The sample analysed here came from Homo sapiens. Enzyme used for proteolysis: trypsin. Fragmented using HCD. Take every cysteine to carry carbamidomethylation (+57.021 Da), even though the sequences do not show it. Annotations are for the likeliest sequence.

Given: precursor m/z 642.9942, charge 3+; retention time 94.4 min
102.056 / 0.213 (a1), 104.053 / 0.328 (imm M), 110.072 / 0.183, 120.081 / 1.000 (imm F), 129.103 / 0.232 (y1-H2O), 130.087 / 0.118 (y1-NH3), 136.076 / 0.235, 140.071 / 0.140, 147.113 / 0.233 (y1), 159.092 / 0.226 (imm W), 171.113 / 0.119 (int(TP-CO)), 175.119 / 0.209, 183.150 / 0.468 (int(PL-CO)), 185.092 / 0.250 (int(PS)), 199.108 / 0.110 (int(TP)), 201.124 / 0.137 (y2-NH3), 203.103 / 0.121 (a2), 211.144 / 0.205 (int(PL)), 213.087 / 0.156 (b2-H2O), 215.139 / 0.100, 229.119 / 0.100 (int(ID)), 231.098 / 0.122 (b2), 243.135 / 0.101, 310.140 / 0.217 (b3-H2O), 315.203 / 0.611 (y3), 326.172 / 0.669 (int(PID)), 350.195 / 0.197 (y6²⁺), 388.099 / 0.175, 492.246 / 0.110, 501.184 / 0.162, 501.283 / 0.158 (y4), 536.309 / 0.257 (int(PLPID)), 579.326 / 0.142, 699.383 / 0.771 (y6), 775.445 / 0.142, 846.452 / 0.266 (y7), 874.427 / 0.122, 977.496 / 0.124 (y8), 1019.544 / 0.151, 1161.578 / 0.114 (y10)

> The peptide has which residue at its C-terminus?
Residue: lysine (K).

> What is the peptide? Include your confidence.
  ETPLPIDPSMFPTWPAK (99%)